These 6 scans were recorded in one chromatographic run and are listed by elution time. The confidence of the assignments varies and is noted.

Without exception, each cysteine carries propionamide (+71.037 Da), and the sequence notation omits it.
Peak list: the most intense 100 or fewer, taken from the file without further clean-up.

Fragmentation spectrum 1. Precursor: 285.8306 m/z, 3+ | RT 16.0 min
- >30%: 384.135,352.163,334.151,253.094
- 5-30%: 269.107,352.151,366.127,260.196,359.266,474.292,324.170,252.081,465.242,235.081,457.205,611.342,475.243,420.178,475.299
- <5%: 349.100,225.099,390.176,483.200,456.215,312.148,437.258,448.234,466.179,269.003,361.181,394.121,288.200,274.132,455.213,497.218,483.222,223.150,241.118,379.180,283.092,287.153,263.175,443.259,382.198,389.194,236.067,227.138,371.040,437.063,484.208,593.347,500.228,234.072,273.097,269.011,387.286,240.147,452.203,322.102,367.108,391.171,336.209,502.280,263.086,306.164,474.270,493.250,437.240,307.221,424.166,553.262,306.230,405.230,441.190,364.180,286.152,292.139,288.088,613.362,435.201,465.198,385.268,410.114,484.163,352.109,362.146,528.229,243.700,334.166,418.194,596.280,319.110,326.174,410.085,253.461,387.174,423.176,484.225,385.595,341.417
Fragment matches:
260.20  y2 +IK
359.27  y3 +V
474.29  y4 +D
611.34  y5 +H
497.22  b4
596.28  b5 +V
593.35  y5-H2O
364.18  b3-H2O
475.30  y4 isotope
Best match: IMHDVIK (prob. 90%)
Precursor mass error: +1.8 ppm; Backbone bonds with an ion: 4 of 6

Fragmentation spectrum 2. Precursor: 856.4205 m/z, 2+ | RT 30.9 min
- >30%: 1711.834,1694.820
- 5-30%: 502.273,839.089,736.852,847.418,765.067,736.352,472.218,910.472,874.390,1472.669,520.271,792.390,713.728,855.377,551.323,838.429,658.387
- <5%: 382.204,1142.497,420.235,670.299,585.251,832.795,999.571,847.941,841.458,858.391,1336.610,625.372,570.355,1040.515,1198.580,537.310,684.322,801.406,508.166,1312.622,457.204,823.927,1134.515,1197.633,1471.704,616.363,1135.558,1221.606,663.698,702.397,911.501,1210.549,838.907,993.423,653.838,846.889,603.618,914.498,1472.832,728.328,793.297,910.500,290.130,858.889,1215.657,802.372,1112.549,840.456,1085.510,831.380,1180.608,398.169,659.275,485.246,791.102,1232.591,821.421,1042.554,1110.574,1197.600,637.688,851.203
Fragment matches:
502.27  y4
702.40  y6 +SL
910.47  y8 +AH
520.27  y9++ +E
1110.57  y10 +A
1197.60  y11 +S
1312.62  y12 +D
792.39  y15++ +LSA
802.37  b8
1210.55  b12
485.25  y4-NH3
821.42  y7-H2O
382.20  b4-H2O
585.25  b6-NH3
993.42  b10-NH3
847.42  p-H2O++
1711.83  p
Best match: QLSADSAEAHSLNVNR (prob. 90%)
Precursor mass error: -1.2 ppm; Backbone bonds with an ion: 8 of 15

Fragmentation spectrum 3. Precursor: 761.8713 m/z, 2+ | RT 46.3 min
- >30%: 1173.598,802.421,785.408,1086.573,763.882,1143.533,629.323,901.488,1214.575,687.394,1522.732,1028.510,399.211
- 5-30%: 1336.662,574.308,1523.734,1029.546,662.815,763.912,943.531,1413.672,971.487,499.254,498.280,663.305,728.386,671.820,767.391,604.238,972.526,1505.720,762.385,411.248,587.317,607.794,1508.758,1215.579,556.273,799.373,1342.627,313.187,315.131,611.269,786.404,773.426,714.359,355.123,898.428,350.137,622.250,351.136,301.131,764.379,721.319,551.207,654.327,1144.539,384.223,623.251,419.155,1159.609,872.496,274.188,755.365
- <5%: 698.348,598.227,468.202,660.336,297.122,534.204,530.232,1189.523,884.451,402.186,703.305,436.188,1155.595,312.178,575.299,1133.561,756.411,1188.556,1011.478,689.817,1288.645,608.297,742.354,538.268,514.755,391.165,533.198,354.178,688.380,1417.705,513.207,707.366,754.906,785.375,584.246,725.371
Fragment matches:
274.19  y2 +VR
411.25  y3 +H
972.53  y8
1029.55  y9 +G
1086.57  y10 +G
1173.60  y11 +S
1336.66  y12 +Y
350.14  b3 +DAY
551.21  b6 +SGG
1155.60  y11-H2O
419.16  b4-H2O
533.20  b6-H2O
1522.73  p
1523.73  p isotope
Best match: DAYSGGSVDLFHVR (prob. 99%)
Precursor mass error: +4.5 ppm; Backbone bonds with an ion: 7 of 13

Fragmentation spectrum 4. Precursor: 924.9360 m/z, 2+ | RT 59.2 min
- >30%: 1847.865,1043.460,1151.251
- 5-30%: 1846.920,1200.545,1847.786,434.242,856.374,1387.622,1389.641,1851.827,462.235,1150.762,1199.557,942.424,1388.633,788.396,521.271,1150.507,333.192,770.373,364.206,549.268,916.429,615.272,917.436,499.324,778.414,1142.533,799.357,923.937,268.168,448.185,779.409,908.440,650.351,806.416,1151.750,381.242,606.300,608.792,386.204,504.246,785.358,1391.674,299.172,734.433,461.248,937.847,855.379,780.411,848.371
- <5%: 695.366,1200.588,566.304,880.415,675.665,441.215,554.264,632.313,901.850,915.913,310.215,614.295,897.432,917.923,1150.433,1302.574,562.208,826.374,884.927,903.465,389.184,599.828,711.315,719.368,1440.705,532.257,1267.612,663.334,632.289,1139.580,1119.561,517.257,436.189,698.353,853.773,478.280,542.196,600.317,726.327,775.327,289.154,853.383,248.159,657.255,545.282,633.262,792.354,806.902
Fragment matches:
333.19  y2 +WK
461.25  y3 +Q
855.38  y6 +GCY
942.42  y7 +S
1043.46  y8 +T
1142.53  y9 +V
1199.56  y10 +G
1387.62  y12 +ST
462.24  b5
549.27  b6 +S
806.42  b9 +TGV
606.30  y4-H2O
632.31  b7-H2O
788.40  b9-H2O
434.24  a5
521.27  a6
778.41  a9
915.91  p-H2O++
916.43  p-NH3++
1388.63  y12 isotope
1389.64  y12 2nd isotope
Best match: GYGLASTGVTSGCYQWK (prob. 99%)
Precursor mass error: +3.4 ppm; Backbone bonds with an ion: 9 of 16

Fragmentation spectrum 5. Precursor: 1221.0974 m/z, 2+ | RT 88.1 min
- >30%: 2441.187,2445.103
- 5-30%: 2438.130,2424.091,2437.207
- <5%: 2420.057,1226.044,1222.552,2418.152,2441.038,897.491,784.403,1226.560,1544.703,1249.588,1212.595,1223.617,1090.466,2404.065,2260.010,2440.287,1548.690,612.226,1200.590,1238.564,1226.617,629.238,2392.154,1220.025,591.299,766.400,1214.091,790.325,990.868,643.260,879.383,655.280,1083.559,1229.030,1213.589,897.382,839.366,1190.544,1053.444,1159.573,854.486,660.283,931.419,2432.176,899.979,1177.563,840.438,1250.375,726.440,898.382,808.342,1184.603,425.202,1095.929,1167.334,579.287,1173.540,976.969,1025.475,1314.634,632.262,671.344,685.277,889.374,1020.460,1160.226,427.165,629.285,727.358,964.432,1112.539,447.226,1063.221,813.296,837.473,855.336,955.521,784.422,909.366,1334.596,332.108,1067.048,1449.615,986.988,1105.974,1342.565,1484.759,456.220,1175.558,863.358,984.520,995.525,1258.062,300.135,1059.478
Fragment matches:
1544.70  y13
784.40  b7
897.49  b8 +L
1083.56  b10 +GE
1184.60  b11 +T
766.40  b7-H2O
1212.60  p-NH3++
2441.19  p
Best match: TPEELTILGETQEEEDEILPR (prob. 60%)

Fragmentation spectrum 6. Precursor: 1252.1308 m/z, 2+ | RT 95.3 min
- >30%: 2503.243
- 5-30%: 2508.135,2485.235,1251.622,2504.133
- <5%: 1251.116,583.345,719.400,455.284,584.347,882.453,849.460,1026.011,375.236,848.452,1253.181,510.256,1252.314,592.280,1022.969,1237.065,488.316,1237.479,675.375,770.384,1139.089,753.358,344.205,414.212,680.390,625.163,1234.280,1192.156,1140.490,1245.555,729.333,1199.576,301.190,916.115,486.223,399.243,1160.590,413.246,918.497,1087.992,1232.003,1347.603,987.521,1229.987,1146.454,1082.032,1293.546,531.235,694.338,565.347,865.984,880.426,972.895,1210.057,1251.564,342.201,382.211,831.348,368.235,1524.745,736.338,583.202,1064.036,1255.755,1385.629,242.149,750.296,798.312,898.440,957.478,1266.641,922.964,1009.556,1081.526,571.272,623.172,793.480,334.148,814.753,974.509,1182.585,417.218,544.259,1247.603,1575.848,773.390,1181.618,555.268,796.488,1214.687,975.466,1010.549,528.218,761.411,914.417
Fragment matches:
375.24  y3 +TVR
488.32  y4 +L
761.41  y7 +SDA
848.45  y8 +S
1081.53  y19++
342.20  b3 +LDI
455.28  b4 +I
583.35  b5 +Q
680.39  b6 +P
793.48  b7 +L
1009.56  b9 +SE
1266.64  b11-H2O
1524.75  b13-H2O
2503.24  p
1082.03  y19++ isotope
Best match: LDIIQPLSETCEEISSDALTVR (prob. 90%)
Precursor mass error: -2.1 ppm; Backbone bonds with an ion: 10 of 21

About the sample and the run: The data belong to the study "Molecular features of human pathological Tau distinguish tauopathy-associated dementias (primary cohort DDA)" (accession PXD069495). Sample origin: Homo sapiens. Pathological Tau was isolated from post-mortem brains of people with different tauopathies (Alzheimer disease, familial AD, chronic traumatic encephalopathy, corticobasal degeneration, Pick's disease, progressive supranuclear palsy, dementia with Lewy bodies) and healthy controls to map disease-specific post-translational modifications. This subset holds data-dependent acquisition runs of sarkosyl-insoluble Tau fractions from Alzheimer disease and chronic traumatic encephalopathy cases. The sample: material: cerebral cortex; clinical group: chronic traumatic encephalopathy; extract: sarkosyl-insoluble fraction. Proteins were digested with trypsin. Recorded on timsTOF Pro.